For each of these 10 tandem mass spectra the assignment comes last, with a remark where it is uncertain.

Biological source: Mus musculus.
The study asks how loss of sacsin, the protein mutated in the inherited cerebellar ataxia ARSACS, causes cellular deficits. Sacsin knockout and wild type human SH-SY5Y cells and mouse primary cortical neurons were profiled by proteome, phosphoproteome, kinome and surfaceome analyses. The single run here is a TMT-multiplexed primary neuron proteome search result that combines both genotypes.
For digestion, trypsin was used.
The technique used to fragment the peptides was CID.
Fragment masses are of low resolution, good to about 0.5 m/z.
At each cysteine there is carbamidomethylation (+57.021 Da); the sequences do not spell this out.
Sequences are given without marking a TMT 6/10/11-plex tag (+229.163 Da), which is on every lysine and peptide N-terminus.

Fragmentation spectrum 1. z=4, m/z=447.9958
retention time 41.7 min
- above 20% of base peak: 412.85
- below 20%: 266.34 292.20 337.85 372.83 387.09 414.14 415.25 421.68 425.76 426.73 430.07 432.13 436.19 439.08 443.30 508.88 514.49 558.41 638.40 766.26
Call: no peptide assigned

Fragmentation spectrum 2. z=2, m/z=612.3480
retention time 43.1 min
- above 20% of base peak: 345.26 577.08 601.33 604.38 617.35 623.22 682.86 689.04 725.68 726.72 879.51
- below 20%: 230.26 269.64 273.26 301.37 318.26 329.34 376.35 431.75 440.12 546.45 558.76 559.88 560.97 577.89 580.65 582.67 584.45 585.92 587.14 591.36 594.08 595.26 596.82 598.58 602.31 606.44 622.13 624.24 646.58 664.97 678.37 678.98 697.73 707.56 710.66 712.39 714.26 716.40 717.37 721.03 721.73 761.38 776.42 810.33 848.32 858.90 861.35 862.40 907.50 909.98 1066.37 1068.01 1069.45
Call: unidentified

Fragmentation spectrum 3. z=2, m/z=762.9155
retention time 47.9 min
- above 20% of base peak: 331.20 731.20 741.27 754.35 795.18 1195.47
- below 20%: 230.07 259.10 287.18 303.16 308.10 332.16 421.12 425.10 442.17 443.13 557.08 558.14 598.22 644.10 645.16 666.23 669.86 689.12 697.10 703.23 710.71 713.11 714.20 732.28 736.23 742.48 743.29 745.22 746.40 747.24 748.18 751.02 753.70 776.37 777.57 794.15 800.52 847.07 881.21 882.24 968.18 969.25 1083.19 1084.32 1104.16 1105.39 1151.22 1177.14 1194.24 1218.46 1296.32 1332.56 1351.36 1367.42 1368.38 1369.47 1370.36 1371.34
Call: TPESSPPGTPIGR
Conf.: tentative
Ion assignments: 331.20 is b1; 425.10 is y4-NH3; 442.17 is y4; 557.08 is b3; 558.14 is b3 M+1; 644.10 is b4; 697.10 is y7; 703.23 is a5; 713.11 is b5-H2O; 731.20 is b5; 732.28 is b5 M+1; 753.70 is prec-H2O++; 794.15 is y8; 881.21 is y9; 968.18 is y10; 1083.19 is b9; 1194.24 is y12; 1332.56 is b12-H2O

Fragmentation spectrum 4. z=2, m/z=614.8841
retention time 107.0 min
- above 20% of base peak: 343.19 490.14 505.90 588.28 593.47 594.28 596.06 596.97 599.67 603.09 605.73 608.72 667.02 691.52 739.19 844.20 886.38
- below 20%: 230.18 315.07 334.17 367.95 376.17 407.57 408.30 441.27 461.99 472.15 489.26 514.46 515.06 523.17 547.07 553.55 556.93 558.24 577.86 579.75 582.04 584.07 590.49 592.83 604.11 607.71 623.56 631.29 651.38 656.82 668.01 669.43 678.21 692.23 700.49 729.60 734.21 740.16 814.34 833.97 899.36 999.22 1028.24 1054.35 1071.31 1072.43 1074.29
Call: IFPGLSPLR
Conf.: tentative
Ion assignments: 315.07 is a1; 343.19 is b1; 461.99 is a2; 472.15 is y4 or b2-H2O; 490.14 is b2; 605.73 is prec-H2O++; 739.19 is y7; 740.16 is y7 M+1; 844.20 is b6; 886.38 is y8; 1054.35 is b8

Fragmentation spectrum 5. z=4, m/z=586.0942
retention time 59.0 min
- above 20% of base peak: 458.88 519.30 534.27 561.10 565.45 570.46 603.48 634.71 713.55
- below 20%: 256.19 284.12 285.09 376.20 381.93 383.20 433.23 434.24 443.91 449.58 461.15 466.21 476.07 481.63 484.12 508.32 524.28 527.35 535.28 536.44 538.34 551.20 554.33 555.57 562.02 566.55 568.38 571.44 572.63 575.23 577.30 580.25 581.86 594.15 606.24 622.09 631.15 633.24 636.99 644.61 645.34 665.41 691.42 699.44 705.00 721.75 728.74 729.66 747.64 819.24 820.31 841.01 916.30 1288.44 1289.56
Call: RLTTFQALQHPWVTGK
Conf.: good
PTMs: only the fixed ones; Intensity explained: 42%; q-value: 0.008; From protein: Calcium/calmodulin-dependent protein kinase type IV (Camk4, P08414); Order not shown by the fragments: R1-F5, Q6-Q9, P11-W12
Ion assignments: 376.20 is y1; 433.23 is y2; 434.24 is y2 M+1; 458.88 is y6++; 476.07 is b10+++; 534.27 is y3; 535.28 is y3 M+1; 570.46 is b12+++; 603.48 is b13+++; 633.24 is y4; 644.61 is b9++; 713.55 is b10++; 747.64 is y11++

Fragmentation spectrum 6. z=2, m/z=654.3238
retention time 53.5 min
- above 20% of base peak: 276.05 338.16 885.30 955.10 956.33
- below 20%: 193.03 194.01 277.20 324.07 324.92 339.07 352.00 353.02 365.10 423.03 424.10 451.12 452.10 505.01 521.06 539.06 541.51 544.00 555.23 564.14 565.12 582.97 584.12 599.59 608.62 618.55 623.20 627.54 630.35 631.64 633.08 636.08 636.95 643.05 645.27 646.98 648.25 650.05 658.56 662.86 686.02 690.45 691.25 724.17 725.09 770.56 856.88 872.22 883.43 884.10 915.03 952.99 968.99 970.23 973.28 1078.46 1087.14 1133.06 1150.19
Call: YQGFFTCR
Conf.: tentative
Ion assignments: 365.10 is a1; 645.27 is prec-H2O++; 725.09 is b4; 956.33 is b6-NH3

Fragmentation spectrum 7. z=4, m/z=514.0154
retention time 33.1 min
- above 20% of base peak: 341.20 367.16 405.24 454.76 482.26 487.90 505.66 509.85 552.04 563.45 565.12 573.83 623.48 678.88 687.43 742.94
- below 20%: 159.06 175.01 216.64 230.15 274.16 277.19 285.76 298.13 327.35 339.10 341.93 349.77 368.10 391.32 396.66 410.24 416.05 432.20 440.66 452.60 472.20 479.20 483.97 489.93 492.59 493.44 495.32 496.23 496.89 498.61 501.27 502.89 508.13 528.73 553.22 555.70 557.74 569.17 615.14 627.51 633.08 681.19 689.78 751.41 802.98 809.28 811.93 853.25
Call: unknown

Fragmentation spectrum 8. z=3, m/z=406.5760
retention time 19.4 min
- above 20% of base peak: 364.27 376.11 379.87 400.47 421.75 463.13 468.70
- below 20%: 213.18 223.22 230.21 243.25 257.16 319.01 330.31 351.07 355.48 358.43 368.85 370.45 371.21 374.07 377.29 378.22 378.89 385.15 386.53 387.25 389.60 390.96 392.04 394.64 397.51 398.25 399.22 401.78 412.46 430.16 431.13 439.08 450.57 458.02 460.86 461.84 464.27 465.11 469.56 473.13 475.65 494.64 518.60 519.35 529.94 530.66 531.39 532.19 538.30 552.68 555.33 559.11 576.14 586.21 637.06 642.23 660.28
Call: no peptide assigned

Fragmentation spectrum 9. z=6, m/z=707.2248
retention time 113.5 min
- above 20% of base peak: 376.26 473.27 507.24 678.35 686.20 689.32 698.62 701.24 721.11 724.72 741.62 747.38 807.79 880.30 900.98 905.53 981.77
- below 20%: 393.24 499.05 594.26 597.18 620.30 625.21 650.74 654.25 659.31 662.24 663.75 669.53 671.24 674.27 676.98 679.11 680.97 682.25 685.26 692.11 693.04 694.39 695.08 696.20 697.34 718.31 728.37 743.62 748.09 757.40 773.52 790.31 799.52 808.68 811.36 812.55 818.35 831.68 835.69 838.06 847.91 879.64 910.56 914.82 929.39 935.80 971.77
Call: unassigned

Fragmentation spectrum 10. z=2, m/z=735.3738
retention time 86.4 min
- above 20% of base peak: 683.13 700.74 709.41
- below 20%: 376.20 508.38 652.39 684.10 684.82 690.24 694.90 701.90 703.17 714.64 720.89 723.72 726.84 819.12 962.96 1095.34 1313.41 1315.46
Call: no confident match